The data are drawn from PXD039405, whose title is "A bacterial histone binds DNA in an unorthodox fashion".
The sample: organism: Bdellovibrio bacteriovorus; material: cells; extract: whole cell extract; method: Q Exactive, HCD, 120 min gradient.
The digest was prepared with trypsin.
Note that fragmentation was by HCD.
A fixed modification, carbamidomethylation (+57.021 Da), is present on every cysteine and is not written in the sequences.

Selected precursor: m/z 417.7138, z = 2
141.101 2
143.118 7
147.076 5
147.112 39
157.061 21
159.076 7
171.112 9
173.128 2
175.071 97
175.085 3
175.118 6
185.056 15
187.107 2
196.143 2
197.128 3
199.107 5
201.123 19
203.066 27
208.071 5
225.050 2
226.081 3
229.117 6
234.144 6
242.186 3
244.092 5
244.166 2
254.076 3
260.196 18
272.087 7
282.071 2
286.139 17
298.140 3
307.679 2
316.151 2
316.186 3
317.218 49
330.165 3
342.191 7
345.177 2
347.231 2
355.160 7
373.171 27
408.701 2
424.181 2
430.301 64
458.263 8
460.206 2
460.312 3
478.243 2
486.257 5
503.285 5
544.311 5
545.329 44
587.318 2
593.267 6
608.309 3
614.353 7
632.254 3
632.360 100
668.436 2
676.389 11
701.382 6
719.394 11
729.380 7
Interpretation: DSSDLGLK
Est. probability: 99%
Modified residues: none
Molecular formula: C34H59N9O15
Protein match: DUF481 domain-containing protein (B9G79_17480, A0A1Z3NCQ4)
Location: 113-120
Protein's organism: Bdellovibrio bacteriovorus
Order taken from the database: none
Marked peaks:
141.101 2 ?
143.118 7 LG-CO internal
147.076 5 ?
147.112 39 y(1)+
157.061 21 ?
159.076 7 ?
171.112 9 LG internal
173.128 2 ?
175.071 97 a(2)+
175.085 3 ?
175.118 6 ?
185.056 15 b(2)-H2O+
187.107 2 ?
196.143 2 ?
197.128 3 ?
199.107 5 ?
201.123 19 DL-CO internal
203.066 27 b(2)+
208.071 5 ?
225.050 2 ?
226.081 3 ?
229.117 6 DL internal
234.144 6 ?
242.186 3 y(2)-H2O+
244.092 5 ?
244.166 2 ?
254.076 3 ?
260.196 18 y(2)+
272.087 7 b(3)-H2O+
282.071 2 ?
286.139 17 DLG internal
298.140 3 SDL-H2O internal
307.679 2 y(6)-H2O++
316.151 2 SDL internal
316.186 3 ?
317.218 49 y(3)+
330.165 3 ?
342.191 7 ?
345.177 2 ?
347.231 2 ?
355.160 7 ?
373.171 27 SDLG internal
408.701 2 ?
424.181 2 ?
430.301 64 y(4)+
458.263 8 ?
460.206 2 ?
460.312 3 ?
478.243 2 ?
486.257 5 ?
503.285 5 ?
544.311 5 ?
545.329 44 y(5)+
587.318 2 ?
593.267 6 ?
608.309 3 ?
614.353 7 y(6)-H2O+
632.254 3 ?
632.360 100 y(6)+
668.436 2 ?
676.389 11 ?
701.382 6 y(7)-H2O+
719.394 11 y(7)+
729.380 7 ?